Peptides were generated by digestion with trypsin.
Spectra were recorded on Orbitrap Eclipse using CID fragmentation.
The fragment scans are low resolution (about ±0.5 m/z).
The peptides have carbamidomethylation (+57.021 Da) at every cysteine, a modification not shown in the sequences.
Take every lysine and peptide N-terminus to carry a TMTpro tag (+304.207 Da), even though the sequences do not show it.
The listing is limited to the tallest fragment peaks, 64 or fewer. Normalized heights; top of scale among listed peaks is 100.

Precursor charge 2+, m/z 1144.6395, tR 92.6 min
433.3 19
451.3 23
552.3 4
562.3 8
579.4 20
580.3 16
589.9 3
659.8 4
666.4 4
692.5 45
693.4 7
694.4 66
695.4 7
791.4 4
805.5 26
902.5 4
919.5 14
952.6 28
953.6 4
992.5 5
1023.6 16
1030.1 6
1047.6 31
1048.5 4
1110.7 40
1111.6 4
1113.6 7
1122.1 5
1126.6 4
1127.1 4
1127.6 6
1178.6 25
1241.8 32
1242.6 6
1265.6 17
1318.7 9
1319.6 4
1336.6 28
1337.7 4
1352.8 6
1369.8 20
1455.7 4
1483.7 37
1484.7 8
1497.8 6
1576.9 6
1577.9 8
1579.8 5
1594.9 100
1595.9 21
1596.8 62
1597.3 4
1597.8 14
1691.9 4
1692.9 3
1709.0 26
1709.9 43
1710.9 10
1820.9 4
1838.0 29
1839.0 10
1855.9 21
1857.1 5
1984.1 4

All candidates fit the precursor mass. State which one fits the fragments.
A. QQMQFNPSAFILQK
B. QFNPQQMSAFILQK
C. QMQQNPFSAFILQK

B, i.e. QFNPQQMSAFILQK.

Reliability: 0.99
Peak assignments: 451.3 y1; 579.4 y2; 692.5 y3; 805.5 y4; 952.6 y5; 1023.6 y6; 1110.7 y7; 1241.8 y8; 1369.8 y9; 1497.8 y10; 1594.9 y11; 1709.0 y12; 1855.9 y13; 433.3 b1; 580.3 b2; 694.4 b3; 791.4 b4; 919.5 b5; 1047.6 b6; 1178.6 b7; 1265.6 b8; 1336.6 b9; 1483.7 b10; 1596.8 b11; 1709.9 b12; 1838.0 b13; 1352.8 y9-NH3; 1576.9 y11-H2O; 1577.9 y11-NH3; 902.5 b5-NH3; 1318.7 b9-H2O; 1579.8 b11-NH3; 1820.9 b13-NH3; 552.3 a2; 666.4 a3; 1455.7 a10; 693.4 y3 iso1; 695.4 b3 iso1; 953.6 y5 iso1; 1048.5 b6 iso1; 1111.6 y7 iso1; 1242.6 y8 iso1; 1337.7 b9 iso1; 1484.7 b10 iso1; 1595.9 y11 iso1; 1710.9 b12 iso1; 1857.1 y13 iso1